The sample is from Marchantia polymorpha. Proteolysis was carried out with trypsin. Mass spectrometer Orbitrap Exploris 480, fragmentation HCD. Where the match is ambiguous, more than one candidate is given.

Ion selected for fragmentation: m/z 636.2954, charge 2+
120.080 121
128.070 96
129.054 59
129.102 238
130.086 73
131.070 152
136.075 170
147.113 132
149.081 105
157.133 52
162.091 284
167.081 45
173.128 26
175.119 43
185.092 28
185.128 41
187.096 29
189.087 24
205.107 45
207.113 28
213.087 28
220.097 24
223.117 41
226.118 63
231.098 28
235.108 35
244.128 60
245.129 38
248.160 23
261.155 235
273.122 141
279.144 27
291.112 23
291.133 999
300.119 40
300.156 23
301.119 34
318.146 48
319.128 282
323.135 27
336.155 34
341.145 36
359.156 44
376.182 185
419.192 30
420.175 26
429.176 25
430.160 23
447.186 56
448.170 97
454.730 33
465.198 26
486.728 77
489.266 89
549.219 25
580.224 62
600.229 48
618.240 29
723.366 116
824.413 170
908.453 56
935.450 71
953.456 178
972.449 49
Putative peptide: (+26.02)-EYETSFIDNK, probable, 85%
Precursor error: +3.5 ppm | Explained intensity: 67% | Taxon: Marchantia polymorpha | Observed mass: 1270.576 Da
Assignments: {"a2": 291.133, "b2": 319.128, "y1-18": 129.102, "y2": 261.155, "y3": 376.182, "y8": 953.456, "y7": 824.413, "Imm-Y": 136.075, "y1": 147.113, "Imm-F": 120.080, "y6": 723.366, "b3": 448.170, "a1": 128.070, "y4": 489.266, "y1-17": 130.086, "y8-18": 935.450, "y2-17": 244.128, "TSF-18 internal": 318.146, "y3-17": 359.156, "SF internal": 235.108, "TSF internal": 336.155, "b2-18": 301.119, "b5-18": 618.240, "ET internal": 231.098, "ET-18 internal": 213.087, "SF-28 internal": 207.113, "ETSF internal": 465.198, "a3": 420.175, "b4": 549.219, "TS internal": 189.087, "b3-18": 430.160}